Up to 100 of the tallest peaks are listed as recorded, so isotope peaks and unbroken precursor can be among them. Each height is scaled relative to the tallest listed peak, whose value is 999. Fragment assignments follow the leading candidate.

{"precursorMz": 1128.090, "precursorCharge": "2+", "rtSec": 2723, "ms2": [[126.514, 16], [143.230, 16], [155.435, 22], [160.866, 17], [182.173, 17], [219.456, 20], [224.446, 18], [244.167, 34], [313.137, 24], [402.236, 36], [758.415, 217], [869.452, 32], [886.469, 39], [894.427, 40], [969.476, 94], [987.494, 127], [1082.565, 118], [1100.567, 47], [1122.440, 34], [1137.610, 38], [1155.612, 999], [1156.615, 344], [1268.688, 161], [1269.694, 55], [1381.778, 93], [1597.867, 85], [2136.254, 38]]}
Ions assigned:
y2: 244.17
y4: 402.24
y8: 758.42
y9-NH3: 869.45
y9: 886.47
b12-H2O: 969.48
b12: 987.49
b13-H2O: 1082.57
b13: 1100.57
y12-H2O: 1137.61
y12: 1155.61
y12 iso1: 1156.62
y13: 1268.69
y13 iso1: 1269.69
y14: 1381.78
y16: 1597.87
Best candidate: ASSLGGGGASELLPATQPTASSAPK
Confidence: 90%
Source protein: H2.0-like homeobox protein (HLX, Q14774)
Taxon: Homo sapiens
Residues whose order the peaks leave open: A1-A9, S10-E11, P14-T16, P18-S21, S22-A23, P24-K25

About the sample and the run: Derived from Homo sapiens. These are HCD spectra.